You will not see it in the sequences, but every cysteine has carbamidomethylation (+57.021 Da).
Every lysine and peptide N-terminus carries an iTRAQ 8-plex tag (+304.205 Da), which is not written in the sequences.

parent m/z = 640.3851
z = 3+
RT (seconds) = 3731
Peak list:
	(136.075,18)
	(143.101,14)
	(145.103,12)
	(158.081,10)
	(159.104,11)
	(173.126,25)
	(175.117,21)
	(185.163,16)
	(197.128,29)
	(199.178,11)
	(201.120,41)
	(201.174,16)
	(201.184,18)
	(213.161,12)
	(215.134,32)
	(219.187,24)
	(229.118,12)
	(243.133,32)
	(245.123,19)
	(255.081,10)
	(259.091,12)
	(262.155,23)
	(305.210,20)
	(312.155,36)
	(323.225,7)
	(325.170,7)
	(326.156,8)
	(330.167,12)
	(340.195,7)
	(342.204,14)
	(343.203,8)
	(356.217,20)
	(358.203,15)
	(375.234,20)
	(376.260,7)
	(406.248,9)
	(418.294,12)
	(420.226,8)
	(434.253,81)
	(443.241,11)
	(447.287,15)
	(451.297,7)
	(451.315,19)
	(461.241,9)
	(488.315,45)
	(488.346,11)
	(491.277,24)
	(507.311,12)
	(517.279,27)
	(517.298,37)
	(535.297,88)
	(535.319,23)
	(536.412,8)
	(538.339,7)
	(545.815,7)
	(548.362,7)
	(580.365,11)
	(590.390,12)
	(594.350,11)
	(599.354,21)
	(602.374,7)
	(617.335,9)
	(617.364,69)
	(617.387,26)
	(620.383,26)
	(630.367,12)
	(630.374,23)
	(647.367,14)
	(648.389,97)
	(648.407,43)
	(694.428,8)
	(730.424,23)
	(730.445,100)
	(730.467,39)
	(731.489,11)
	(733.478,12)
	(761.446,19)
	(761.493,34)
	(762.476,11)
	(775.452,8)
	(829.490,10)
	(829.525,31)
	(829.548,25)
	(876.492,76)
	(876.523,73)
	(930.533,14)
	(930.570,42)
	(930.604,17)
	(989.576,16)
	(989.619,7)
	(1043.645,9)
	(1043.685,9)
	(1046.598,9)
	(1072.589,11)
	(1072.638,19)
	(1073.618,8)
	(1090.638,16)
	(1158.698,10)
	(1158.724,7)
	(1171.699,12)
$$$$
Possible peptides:
1. ETLIDLTVIEILSR: secure
Calculated monoisotopic mass: 1918.1293 Da
Mass error: +2.1 ppm
Matched intensity: 52%
Bonds covered: 12 of 13
Residues whose order the peaks leave open: I4-D5
Identified fragments: 175.117 (y1), 185.163 (int. VI-CO), 213.161 (int. VI), 229.118 (int. ID), 243.133 (int. IE), 245.123 (y2-NH3), 262.155 (y2), 305.210 (intact tag), 312.155 (int. DLT-H2O), 330.167 (int. DLT), 342.204 (int. LID), 356.217 (int. IEI), 358.203 (y3-NH3), 375.234 (y3), 406.248 (y7-H2O(2+)), 434.253 (b1), 488.315 (y4), 507.311 (a2), 517.298 (b2-H2O), 535.297 (b2), 599.354 (y5-H2O), 617.364 (y5), 620.383 (a3), 630.374 (b3-H2O), 648.389 (b3), 730.445 (y6), 829.525 (y7), 876.492 (b5), 930.570 (y8), 989.576 (b6), 1043.645 (y9), 1072.638 (b7-H2O), 1090.638 (b7), 1171.699 (b8-H2O)

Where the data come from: The sample derives from Arachis hypogaea. Sample conditions: run type: fraction series; material: shell; extract: high-pH reversed-phase peptide fraction; itraq channels: mixed treatment conditions. The protease used was trypsin. Measurements were performed with TripleTOF 5600 as the instrument.